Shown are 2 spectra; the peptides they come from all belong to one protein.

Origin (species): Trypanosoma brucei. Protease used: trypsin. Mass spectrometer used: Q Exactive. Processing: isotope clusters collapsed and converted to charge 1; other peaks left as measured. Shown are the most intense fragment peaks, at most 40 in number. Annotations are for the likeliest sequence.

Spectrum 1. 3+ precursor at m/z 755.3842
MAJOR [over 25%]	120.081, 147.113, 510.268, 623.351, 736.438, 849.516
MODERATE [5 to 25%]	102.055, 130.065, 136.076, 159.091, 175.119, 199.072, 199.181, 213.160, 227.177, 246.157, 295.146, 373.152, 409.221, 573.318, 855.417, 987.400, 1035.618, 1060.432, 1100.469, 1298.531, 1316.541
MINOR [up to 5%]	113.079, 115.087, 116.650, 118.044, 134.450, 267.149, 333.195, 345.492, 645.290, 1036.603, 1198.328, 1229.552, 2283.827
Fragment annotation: 175.12 is y1, 246.16 is y2, 409.22 is y3, 510.27 is y4, 623.35 is y5, 736.44 is y6, 849.52 is y7, 1035.62 is y9, 987.40 is b9, 199.18 is int(LL-CO), 213.16 is int(VL), 227.18 is int(LL), 102.06 is imm(E), 136.08 is imm(Y)
Proposed sequence: (pyro)-QESTSNDNKIESVLLLTYAR 0.99

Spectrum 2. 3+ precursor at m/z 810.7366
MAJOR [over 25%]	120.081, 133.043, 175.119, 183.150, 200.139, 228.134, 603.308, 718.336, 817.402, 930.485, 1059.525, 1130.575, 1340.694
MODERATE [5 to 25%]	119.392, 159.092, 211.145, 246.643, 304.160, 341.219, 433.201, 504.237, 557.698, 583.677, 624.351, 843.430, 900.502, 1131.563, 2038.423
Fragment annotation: 175.12 is y1, 304.16 is y2, 433.20 is y3, 504.24 is y4, 603.31 is y5, 718.34 is y6, 817.40 is y7, 1059.53 is y9, 1130.58 is y10, 1340.69 is y12, 228.13 is b2, 341.22 is b3, 930.49 is b9, 200.14 is a2, 183.15 is int(PI-CO), 211.15 is int(PI), 133.04 is imm(C(cam))
Proposed sequence: NILNSVGTMC(cam)PIAELVDVAEER 0.99

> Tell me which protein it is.
Clathrin heavy chain (Tb10.70.0830, Q38B01).